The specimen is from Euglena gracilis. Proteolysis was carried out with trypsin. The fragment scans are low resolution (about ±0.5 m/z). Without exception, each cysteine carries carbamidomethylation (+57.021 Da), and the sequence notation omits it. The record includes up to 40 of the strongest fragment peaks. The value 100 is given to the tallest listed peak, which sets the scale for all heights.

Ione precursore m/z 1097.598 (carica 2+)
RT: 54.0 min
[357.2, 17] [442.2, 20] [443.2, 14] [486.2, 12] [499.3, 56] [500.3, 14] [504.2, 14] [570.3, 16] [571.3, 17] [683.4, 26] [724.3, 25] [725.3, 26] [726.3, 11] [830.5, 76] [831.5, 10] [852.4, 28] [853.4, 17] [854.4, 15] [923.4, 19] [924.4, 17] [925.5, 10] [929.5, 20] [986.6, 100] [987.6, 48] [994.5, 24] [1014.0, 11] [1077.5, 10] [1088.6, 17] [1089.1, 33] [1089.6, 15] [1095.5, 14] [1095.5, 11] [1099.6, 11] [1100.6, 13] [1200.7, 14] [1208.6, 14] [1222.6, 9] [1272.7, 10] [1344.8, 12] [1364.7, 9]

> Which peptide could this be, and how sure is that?
1) ITAAFGYQAATLGVFLAGPPTK 99%

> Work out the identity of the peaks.
b4 357.2
y4 442.2
b5-H2O 486.2
y5 499.3
y5 13C 500.3
b5 504.2
y6 570.3
y7 683.4
b7 724.3
y8 830.5
y8 13C 831.5
b8 852.4
b8 13C 853.4
b9 923.4
y9 929.5
y10 986.6
y10 13C 987.6
b10 994.5
b11-H2O 1077.5
parent-H2O 2+ 1088.6
b11 1095.5
y11 1099.6
y12 1200.7
b12 1208.6
b14 1364.7

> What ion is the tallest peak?
m/z 986.6 is y10: the last 10 residues (GVFLAGPPTK), charge 1+.

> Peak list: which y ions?
y4, y5, y6, y7, y8, y9, y10, y11 and y12.

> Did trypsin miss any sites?
Zero.